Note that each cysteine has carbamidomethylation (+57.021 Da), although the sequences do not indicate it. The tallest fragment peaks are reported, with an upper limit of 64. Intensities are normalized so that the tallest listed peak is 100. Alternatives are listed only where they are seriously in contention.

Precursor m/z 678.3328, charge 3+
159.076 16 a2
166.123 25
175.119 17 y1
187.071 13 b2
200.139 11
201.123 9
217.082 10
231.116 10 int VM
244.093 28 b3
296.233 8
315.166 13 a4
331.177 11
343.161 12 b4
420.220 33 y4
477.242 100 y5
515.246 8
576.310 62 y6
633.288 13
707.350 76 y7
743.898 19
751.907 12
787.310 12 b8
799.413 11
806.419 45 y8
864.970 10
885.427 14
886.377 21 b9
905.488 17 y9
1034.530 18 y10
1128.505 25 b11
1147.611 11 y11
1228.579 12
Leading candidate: DAGVEADEVLEVVMVGGSTR [0.99]
Modifications: none | Bonds covered: 13 of 19 | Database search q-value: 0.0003 | From protein: Chaperone protein HscA (hscA, P0A6Z2) | Precursor neutral mass: 2031.977 Da

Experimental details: The sample was prepared from Escherichia coli. The protease used was trypsin. The measurements were made on Orbitrap Fusion Lumos.